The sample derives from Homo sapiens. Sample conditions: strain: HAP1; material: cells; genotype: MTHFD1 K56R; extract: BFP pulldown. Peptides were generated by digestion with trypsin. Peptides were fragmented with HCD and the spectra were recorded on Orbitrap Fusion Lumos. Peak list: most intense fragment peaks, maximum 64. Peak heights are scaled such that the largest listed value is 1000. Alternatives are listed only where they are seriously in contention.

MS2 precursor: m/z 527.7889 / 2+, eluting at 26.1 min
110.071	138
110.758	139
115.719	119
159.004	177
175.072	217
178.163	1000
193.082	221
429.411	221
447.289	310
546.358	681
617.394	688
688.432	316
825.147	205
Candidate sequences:
  (+304.21)-AAVAASSSS [99%]
Mods: a TMTpro tag on the N-terminus | Monoisotopic mass: 1053.5627 Da | Matched intensity: 55% | Cleavages seen: 5 of 8 | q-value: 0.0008 | Protein match: Large ribosomal subunit protein eL37 (RPL37, P61927) | Observed mass: 1053.563 Da | Residues the ladder does not order: A1-A2
Peak assignments:
110.071	138 = unknown
110.758	139 = unknown
115.719	119 = unknown
159.004	177 = unknown
175.072	217 = y2-H2O
178.163	1000 = unknown
193.082	221 = y2
429.411	221 = unknown
447.289	310 = b2
546.358	681 = b3
617.394	688 = b4
688.432	316 = b5
825.147	205 = unknown